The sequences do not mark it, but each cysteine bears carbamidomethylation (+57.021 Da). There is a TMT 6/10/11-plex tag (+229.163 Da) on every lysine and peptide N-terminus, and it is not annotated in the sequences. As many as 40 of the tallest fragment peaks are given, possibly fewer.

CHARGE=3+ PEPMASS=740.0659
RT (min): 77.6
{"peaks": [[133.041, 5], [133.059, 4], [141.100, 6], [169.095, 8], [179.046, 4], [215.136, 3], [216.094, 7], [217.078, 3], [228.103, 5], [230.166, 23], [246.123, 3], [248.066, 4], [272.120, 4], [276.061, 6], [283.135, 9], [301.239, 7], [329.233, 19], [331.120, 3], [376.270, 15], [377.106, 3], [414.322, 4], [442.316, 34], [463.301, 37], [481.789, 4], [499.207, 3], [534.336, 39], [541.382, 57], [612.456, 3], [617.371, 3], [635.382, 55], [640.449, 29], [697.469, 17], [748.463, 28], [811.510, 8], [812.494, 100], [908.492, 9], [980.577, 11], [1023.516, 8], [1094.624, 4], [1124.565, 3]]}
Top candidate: VIVVGN(deam)PANTN(deam)CLTASK, 98%
Elemental formula: C90[13C]8H166N22[15N]2O31S
Error: -14.5 ppm
Explained intensity: 95%
Bonds covered: 15 of 16
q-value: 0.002
From protein: Malate dehydrogenase, cytoplasmic (Mdh1, P14152)
Location: 126-142
Marked peaks:
- y1+, 376.270
- y2+, 463.301
- y3+, 534.336
- y4+, 635.382
- y5+, 748.463
- y6+, 908.492
- y7+, 1023.516
- y8+, 1124.565
- b1+, 329.233
- b2+, 442.316
- b3+, 541.382
- b4+, 640.449
- b5+, 697.469
- b6+, 812.494
- b8+, 980.577
- b9+, 1094.624
- y4-H2O+, 617.371
- a1+, 301.239
- a2+, 414.322
- a4+, 612.456
- PA-CO internal, 141.100
- PA internal, 169.095
- LT internal, 215.136
- NT internal, 216.094
- TN(deam) internal, 217.078
- N(deam)C-CO internal, 248.066
- VGN(deam) internal, 272.120
- N(deam)C internal, 276.061
- PAN internal, 283.135
- NTN(deam) internal, 331.120
- TN(deam)C internal, 377.106
- PANTN(deam) internal, 499.207
- imm. C(cam), 133.041
- whole tag, 230.166

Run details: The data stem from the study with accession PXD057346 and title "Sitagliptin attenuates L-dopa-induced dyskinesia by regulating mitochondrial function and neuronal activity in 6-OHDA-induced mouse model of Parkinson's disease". The origin of the sample is Mus musculus. Cleavage enzyme: trypsin. The measurements used Orbitrap Exploris 240 as the mass spectrometer and HCD for fragmentation.